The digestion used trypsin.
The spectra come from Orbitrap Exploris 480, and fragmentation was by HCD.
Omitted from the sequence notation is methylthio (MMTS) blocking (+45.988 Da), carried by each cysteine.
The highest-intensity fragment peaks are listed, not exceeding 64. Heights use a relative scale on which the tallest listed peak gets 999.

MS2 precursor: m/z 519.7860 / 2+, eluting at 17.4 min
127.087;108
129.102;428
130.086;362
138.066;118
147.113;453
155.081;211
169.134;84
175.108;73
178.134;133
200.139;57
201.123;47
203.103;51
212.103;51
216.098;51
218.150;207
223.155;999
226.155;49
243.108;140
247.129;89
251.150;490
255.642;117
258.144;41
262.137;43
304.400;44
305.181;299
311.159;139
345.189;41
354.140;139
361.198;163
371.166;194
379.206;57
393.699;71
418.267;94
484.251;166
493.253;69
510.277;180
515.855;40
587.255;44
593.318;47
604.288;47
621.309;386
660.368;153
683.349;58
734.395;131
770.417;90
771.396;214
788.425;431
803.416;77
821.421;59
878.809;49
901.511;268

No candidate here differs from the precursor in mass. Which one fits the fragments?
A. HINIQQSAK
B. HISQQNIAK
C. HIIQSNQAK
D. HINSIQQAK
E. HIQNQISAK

E, which is HIQNQISAK. b and y ions matched in the spectrum: 8 for A, 6 for B, 6 for C, 6 for D and 15 for E.

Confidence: 99%
Labelled peaks: y1 (147.11), y2 (218.15), y3 (305.18), y4 (418.27), y6 (660.37), y7 (788.43), y8 (901.51), b2 (251.15), b3 (379.21), b4 (493.25), b4^2 (247.13), b5 (621.31), b5^2 (311.16), b6 (734.40), b7 (821.42), y1-18 (129.10), y1-17 (130.09), y2-18 (200.14), y2-17 (201.12), y7-18 (770.42), y7-17 (771.40), b3-18 (361.20), b5-17 (604.29), b7-18 (803.42), a2 (223.16), a5 (593.32), internal QN (243.11), internal QNQ (371.17), internal IQNQ (484.25)